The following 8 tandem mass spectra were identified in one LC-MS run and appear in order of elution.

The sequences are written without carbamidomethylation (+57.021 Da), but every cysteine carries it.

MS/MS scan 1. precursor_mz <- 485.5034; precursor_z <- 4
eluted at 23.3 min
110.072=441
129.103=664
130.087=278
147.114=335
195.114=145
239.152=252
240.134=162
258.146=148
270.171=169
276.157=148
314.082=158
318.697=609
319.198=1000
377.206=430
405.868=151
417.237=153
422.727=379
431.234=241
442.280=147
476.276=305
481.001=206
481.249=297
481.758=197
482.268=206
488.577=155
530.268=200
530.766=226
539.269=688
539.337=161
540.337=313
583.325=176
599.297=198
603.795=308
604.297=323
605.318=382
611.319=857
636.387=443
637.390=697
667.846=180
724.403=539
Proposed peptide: VRPEEIHTN[Deamidated]EKEVTEK (prob. 99%)
Calculated mass: 1937.9694 Da
Precursor error: +7.8 ppm
Protein: Myotubularin-related protein 12 (MTMR12, Q9C0I1)
Taxon: Homo sapiens
Observed mass: 1937.984 Da
Peaks accounted for: imm H 110.072 | y_1-H2O 129.103 | y_1-NH3 130.087 | y_1 147.114 | b_2-NH3 239.152 | y_2-H2O 258.146 | y_2 276.157 | y_3 377.206 | y_10^3+ 405.868 | b_7-NH3^2+ 422.727 | b_7^2+ 431.234 | y_4 476.276 | prec-H2O^4+ 481.001 | prec-NH3^4+ 481.249 | b_8^2+ 481.758 | b_12^3+ 488.577 | b_9-H2O^2+ 530.268 | b_9-H2O^2+ isotope 530.766 | b_9^2+ 539.269 | a_5 583.325 | y_10-H2O^2+ 599.297 | b_10^2+ 603.795 | b_10^2+ isotope 604.297 | y_5 605.318 | b_5 611.319 | b_11^2+ 667.846 | b_6 724.403

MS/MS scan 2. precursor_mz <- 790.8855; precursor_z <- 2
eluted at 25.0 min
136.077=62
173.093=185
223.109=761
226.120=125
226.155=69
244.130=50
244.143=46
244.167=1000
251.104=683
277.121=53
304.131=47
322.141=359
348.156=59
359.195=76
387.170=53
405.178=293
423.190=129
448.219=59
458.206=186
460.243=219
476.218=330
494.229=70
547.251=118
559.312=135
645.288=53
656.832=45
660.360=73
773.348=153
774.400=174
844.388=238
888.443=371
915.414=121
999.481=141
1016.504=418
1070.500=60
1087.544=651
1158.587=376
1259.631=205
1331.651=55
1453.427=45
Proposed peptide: SYATAAQNNTVTDPK (prob. 99%)
Calculated mass: 1579.7478 Da
Precursor error: +5.5 ppm
Protein: Myotubularin-related protein 12 (MTMR12, Q9C0I1)
Taxon: Homo sapiens
Observed mass: 1579.756 Da
Peaks accounted for: imm Y 136.077 | internal AT 173.093 | a_2 223.109 | internal ATA-H2O 226.120 | y_2-H2O 226.155 | internal ATA 244.130 | y_2 244.167 | b_2 251.104 | b_3-H2O 304.131 | b_3 322.141 | y_3 359.195 | b_4-H2O 405.178 | b_4 423.190 | internal QNNT 458.206 | y_4 460.243 | b_5-H2O 476.218 | b_5 494.229 | b_6-H2O 547.251 | y_5 559.312 | y_13-H2O^2+ 656.832 | y_6 660.360 | y_7 774.400 | y_8 888.443 | y_9-NH3 999.481 | y_9 1016.504 | y_10 1087.544 | y_11 1158.587 | y_12 1259.631

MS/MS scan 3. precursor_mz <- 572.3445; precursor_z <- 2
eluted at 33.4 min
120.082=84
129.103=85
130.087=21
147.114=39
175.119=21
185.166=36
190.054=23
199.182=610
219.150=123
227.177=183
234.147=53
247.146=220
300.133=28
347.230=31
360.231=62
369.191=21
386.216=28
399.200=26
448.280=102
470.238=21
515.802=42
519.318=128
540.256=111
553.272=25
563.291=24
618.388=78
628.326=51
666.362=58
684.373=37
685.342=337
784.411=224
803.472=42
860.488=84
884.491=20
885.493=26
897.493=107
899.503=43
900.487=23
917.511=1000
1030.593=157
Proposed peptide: ILGGGQVATLSK (prob. 99%)
Calculated mass: 1142.6659 Da
Precursor error: +7.4 ppm
Protein: Myotubularin-related protein 12 (MTMR12, Q9C0I1)
Taxon: Homo sapiens
Observed mass: 1142.674 Da
Peaks accounted for: y_1-H2O 129.103 | y_1-NH3 130.087 | y_1 147.114 | a_2 199.182 | b_2 227.177 | y_2 234.147 | internal GGGQ 300.133 | y_3 347.230 | y_4 448.280 | y_11^2+ 515.802 | y_5 519.318 | y_6 618.388 | y_8 803.472 | y_9 860.488 | y_10-H2O 899.503 | y_10-NH3 900.487 | y_10 917.511 | y_11 1030.593

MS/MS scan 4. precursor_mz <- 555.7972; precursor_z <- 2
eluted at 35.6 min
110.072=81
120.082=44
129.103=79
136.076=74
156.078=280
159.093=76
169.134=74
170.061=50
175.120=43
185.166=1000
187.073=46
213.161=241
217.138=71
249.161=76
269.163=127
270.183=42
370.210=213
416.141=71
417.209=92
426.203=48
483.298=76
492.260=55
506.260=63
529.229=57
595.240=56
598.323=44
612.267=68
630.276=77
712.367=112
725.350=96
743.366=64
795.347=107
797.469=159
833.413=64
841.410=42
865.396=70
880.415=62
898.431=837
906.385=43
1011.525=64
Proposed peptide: VIGENDITLH (prob. 99%)
Calculated mass: 1109.5717 Da
Precursor error: +7.3 ppm
Protein: Myotubularin-related protein 12 (MTMR12, Q9C0I1)
Taxon: Homo sapiens
Observed mass: 1109.580 Da
Peaks accounted for: imm H 110.072 | y_1 156.078 | a_2 185.166 | internal GE 187.073 | b_2 213.161 | y_2 269.163 | b_3 270.183 | y_3 370.210 | internal GEND 416.141 | y_4 483.298 | y_9^2+ 506.260 | y_5 598.323 | y_6 712.367 | y_7 841.410 | y_8-H2O 880.415 | y_8 898.431 | y_9 1011.525

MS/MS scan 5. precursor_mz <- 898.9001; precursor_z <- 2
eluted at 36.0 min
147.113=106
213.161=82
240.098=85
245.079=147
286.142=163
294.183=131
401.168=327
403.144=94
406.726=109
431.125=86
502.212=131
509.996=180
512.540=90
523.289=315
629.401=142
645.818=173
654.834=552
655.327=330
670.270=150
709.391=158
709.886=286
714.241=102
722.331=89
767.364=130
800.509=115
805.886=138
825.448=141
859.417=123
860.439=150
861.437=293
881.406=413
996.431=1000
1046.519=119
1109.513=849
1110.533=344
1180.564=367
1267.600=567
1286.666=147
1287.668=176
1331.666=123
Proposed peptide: LGDDESALDNDETQFK (prob. 99%)
Calculated mass: 1795.7748 Da
Precursor error: +6.0 ppm
Protein: Myotubularin-related protein 12 (MTMR12, Q9C0I1)
Taxon: Homo sapiens
Observed mass: 1795.786 Da
Peaks accounted for: y_1 147.113 | internal DE 245.079 | b_3 286.142 | y_2 294.183 | b_4 401.168 | internal DESA 403.144 | y_4 523.289 | b_7-H2O 670.270 | y_6 767.364 | y_7 881.406 | y_8 996.431 | y_9 1109.513 | y_10 1180.564 | y_11 1267.600

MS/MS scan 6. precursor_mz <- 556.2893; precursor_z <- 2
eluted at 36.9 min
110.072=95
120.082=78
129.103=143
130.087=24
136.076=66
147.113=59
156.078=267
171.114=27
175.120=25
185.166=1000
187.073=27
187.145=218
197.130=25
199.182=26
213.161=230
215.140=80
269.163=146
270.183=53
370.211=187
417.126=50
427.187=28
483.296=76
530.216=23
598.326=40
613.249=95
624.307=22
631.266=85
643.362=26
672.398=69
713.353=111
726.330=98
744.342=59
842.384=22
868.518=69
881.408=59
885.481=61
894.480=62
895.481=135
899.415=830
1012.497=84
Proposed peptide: VIGEN[Deamidated]DITLH (prob. 99%)
Calculated mass: 1110.5557 Da
Precursor error: +7.5 ppm
Protein: Myotubularin-related protein 12 (MTMR12, Q9C0I1)
Taxon: Homo sapiens
Observed mass: 1110.564 Da
Peaks accounted for: imm H 110.072 | y_1 156.078 | internal IG 171.114 | a_2 185.166 | internal GE 187.073 | internal IT-CO 187.145 | internal IT-H2O 197.130 | b_2 213.161 | internal IT 215.140 | y_2 269.163 | b_3 270.183 | y_3 370.211 | internal GEN[Deamidated]D 417.126 | y_4 483.296 | y_5 598.326 | y_6 713.353 | y_8-H2O 881.408 | y_8 899.415 | y_9 1012.497

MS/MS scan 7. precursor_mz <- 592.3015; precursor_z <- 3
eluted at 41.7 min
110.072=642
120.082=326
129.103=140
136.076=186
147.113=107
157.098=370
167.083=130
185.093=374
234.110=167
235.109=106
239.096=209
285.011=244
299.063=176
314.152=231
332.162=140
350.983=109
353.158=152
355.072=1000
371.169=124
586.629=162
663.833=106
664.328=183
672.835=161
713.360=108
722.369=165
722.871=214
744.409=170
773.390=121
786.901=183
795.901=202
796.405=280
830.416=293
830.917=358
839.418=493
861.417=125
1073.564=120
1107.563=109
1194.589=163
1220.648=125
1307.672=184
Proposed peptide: PSFVSYVRPEEIHTN (prob. 90%)
Calculated mass: 1773.8686 Da
Precursor error: +7.9 ppm
Protein: Myotubularin-related protein 12 (MTMR12, Q9C0I1)
Taxon: Homo sapiens
Observed mass: 1773.883 Da
Peaks accounted for: imm H 110.072 | imm F 120.082 | imm Y 136.076 | a_2 157.098 | b_2-H2O 167.083 | b_2 185.093 | y_2 234.110 | internal SF 235.109 | b_3-H2O 314.152 | b_3 332.162 | y_3-H2O 353.158 | y_3 371.169 | prec-NH3^3+ 586.629 | y_11-H2O^2+ 663.833 | y_11^2+ 672.835 | y_12-H2O^2+ 713.360 | y_12^2+ 722.369 | y_12^2+ isotope 722.871 | y_13-H2O^2+ 786.901 | y_13^2+ 795.901 | y_13^2+ isotope 796.405 | y_14-H2O^2+ 830.416 | y_14-H2O^2+ isotope 830.917 | y_14^2+ 839.418

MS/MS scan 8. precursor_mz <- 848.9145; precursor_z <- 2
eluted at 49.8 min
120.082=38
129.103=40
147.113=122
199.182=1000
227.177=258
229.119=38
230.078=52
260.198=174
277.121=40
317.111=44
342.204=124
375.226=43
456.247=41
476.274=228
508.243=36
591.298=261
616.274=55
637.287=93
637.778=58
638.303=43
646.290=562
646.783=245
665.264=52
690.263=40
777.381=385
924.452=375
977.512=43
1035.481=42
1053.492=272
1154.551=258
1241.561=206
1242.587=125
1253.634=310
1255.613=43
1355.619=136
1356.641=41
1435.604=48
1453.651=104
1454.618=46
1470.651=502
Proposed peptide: LIDNSTEFWDTDIK (prob. 99%)
Calculated mass: 1695.7992 Da
Precursor error: +9.0 ppm
Protein: Myotubularin-related protein 12 (MTMR12, Q9C0I1)
Taxon: Homo sapiens
Observed mass: 1695.814 Da
Peaks accounted for: imm F 120.082 | y_1-H2O 129.103 | y_1 147.113 | a_2 199.182 | b_2 227.177 | internal ID 229.119 | internal DN 230.078 | y_2 260.198 | internal EF 277.121 | internal DNS 317.111 | b_3 342.204 | y_3 375.226 | b_4 456.247 | y_4 476.274 | y_5 591.298 | y_6 777.381 | y_7 924.452 | y_8-H2O 1035.481 | y_8 1053.492 | y_9 1154.551 | y_11 1355.619 | y_12 1470.651

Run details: Material from Homo sapiens was analysed. Fragmentation | HCD.